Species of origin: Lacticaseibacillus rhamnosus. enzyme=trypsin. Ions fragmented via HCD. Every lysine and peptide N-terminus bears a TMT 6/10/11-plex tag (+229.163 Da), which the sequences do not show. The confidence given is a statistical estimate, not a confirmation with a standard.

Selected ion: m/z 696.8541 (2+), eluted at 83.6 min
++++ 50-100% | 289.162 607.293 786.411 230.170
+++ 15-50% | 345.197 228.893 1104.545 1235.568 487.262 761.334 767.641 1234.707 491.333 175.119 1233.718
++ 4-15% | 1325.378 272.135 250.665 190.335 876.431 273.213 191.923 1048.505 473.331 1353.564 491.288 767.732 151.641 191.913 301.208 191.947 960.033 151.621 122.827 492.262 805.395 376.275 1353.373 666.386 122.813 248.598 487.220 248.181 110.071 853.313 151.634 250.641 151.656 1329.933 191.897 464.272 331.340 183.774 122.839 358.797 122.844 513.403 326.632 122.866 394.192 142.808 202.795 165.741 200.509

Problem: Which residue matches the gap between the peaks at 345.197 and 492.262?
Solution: gap=147.065; residue=phenylalanine (F); residue mass=147.068

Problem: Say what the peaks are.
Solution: y1 +R 175.12; y2 +N 289.16; y7 786.41; y9 +FD 1048.51; b1 +D 345.20; b2 +F 492.26; b3 +D 607.29; b5 +PT 805.40; b6 +A 876.43; b8 +IN[Deamidated] 1104.55; y2-NH3 272.14; a2 464.27; tag ion 230.17

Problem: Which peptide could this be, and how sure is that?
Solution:
1) DFDPTAIN[Deamidated]NR 0.99

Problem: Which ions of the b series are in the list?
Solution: b1, b2, b3, b5, b6 and b8.

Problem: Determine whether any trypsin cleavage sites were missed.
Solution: Zero.